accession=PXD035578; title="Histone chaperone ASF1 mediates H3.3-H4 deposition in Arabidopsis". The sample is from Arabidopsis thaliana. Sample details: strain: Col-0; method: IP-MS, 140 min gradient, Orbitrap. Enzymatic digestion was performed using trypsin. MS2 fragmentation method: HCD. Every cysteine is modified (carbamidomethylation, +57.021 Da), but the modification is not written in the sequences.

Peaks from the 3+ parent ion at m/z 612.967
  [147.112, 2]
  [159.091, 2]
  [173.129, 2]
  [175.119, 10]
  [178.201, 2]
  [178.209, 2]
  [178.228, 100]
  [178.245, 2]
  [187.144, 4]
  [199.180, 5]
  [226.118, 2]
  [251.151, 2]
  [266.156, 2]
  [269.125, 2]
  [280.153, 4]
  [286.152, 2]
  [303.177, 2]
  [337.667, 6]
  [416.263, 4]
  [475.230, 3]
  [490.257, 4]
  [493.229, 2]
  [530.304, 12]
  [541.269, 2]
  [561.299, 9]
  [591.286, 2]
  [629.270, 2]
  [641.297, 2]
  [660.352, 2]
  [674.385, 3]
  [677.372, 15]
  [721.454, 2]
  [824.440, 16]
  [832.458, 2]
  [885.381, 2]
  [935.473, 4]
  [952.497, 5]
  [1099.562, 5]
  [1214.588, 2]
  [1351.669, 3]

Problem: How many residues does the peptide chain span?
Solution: It has 14 residues.

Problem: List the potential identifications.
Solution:
- M[Oxidation]PQLHDFQFFNIQR [99%]

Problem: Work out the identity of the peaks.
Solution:
* 175.119 = y1+
* 286.152 = y2-NH3+
* 303.177 = y2+
* 416.263 = y3+
* 530.304 = y4+
* 591.286 = int(PQLHD)
* 660.352 = y5-NH3+
* 677.372 = y5+
* 824.440 = y6+
* 935.473 = y7-NH3+
* 952.497 = y7+
* 1099.562 = y8+
* 1214.588 = y9+